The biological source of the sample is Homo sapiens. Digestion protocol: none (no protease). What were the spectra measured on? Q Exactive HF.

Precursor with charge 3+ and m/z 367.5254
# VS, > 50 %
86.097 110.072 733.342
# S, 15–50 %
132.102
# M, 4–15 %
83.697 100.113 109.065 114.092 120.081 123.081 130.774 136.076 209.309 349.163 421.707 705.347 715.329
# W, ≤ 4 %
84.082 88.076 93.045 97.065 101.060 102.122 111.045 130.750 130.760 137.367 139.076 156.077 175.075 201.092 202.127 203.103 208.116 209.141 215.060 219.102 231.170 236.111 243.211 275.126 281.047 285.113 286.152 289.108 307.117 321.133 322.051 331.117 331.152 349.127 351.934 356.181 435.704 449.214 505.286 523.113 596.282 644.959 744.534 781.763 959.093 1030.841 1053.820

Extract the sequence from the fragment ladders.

The precursor ion at m/z 367.5254 carries charge 3+, so its neutral mass is 1099.554 Da.

From the C-terminus, the y series, with water plus one proton (19.018) as its origin:
y1 132.102: +113.084 = L/I
y2 231.170: +99.068 = V
y4 505.286: +274.116 = tentatively H + H
Beyond the last y ion, up to the whole peptide (MH+): 595.28 = an open gap

b series | from N-terminus | start H+ (1.007):
b2 286.152: +285.145 = maybe E + R, or V + W; order not shown
b3 449.214: +163.062 = Y
b4 596.282: +147.068 = F
b5 733.342: +137.060 = H
Remaining mass between the last b ion and MH+ - H2O: 349.21 = an open gap

From b 733.342, y 231.170 and the neutral mass: 137.06 = H

So far the sequence reads <285.145>YFHHVL, with masses in place of the unread parts. Any L could be I.

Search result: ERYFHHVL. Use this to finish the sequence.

The gap of 285.145 is ER, calculated 285.144.
Its calculated mass is 1099.556 Da, and the precursor gives 1099.554.

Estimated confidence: 0.99
What each peak is: y1 132.102; y2 231.170; y4 505.286; b2 286.152; b3 449.214; b4 596.282; b5 733.342; b6^2 435.704; y1-H2O 114.092; b5-H2O 715.329; a5 705.347; int. HH 275.126; immonium L/I 86.097; immonium H 110.072; immonium F 120.081; immonium Y 136.076